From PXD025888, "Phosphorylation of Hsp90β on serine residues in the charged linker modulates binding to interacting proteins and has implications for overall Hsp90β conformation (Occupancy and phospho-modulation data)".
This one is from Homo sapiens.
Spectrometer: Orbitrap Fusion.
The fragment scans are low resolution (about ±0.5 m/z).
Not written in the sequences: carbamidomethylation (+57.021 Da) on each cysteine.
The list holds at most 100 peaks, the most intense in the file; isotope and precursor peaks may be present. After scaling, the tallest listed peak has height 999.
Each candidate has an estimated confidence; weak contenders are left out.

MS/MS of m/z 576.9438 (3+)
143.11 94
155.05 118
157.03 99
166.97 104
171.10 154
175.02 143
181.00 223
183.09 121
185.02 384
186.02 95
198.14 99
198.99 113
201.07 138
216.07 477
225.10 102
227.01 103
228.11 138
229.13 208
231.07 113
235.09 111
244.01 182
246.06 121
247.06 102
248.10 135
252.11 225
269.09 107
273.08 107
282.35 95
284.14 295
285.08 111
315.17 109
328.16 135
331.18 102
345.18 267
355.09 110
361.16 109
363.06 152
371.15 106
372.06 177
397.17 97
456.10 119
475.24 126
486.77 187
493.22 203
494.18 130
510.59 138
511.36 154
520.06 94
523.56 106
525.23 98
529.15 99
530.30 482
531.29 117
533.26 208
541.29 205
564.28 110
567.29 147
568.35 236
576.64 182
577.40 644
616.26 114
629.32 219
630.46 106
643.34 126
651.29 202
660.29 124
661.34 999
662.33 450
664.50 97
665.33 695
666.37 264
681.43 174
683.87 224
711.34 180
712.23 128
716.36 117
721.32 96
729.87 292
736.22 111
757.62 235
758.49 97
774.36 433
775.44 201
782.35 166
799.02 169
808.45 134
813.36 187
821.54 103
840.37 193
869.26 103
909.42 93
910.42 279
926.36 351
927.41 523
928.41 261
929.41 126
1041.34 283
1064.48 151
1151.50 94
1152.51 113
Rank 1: SQFGSASHSEAVQEVR[+10.0083], probability 99%
PTMs: a heavy SILAC label on R16
Error: -0.4 ppm
Share of listed intensity explained: 24%
Protein match: E3 ubiquitin-protein ligase RNF168 (RNF168, Q8IYW5)
Residues: 233-248
Organism: Homo sapiens
Measured neutral mass: 1727.810 Da
Residues the ladder does not order: G4-A6, A11-V12, Q13-E14
Fragment annotation: 185.02 y1, 198.99 b2-NH3, 216.07 b2, 284.14 y2, 363.06 b3, 541.29 y4, 665.33 b7, 666.37 b7 M+1, 683.87 y13^2+, 711.34 y6, 757.62 y14^2+, 821.54 y15^2+, 840.37 y7, 927.41 y8, 928.41 y8 M+1, 1064.48 y9, 1151.50 y10